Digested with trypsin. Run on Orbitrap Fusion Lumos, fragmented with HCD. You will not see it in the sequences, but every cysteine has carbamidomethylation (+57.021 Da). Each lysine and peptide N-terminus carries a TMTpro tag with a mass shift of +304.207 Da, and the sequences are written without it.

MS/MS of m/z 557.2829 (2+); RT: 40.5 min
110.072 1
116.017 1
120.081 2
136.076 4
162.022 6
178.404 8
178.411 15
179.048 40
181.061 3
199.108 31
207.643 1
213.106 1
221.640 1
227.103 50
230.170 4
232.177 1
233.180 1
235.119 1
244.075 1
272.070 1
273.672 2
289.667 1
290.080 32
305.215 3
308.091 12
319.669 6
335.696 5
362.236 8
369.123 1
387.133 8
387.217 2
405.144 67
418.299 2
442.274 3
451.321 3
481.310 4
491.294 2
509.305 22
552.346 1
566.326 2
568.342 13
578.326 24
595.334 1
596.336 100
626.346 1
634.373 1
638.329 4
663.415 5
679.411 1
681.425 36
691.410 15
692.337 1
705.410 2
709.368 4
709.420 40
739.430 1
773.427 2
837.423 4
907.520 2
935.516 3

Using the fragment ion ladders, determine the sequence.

With m/z 557.2829 and charge 2+, the precursor has a neutral mass of 1112.551 Da.

y ions in order from the C-terminus, measured from water plus a proton (19.018):
y1 179.048: +160.030 = C(+57.02)
y2 308.091: +129.043 = E
y3 405.144: +97.053 = P
Step from the last y ion to MH+: 708.41 = a gap, not read here

For the b series, read from the N-terminus and start from a proton (1.007):
b1 362.236: +361.229 = G with the terminal +304.21
b2 509.305: +147.069 = F
b3 596.336: +87.031 = S
b4 709.420: +113.084 = L/I
b6 935.516: +226.096 = maybe E + P; order not shown
Subtract the last b ion from the whole peptide (MH+, less water): 160.03 = C(+57.02)

The peptide assignment is GFSIPEC, for which the calculated mass is 1112.550 Da. Telling L from I takes more than these masses.

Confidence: 0.99
Fragment ions: b3 596.336, y3 405.144, int. PE 227.103, b4 709.420, y1 179.048, a4 681.425, y2-H2O 290.080, int. PE-CO 199.108, b3-H2O 578.326, b2 509.305, b4-H2O 691.410, a3 568.342, y2 308.091, y3-H2O 387.133, b1 362.236, a2 481.310, b6 935.516, tag ion 305.215, a6 907.520, Imm-F 120.081, b2-H2O 491.294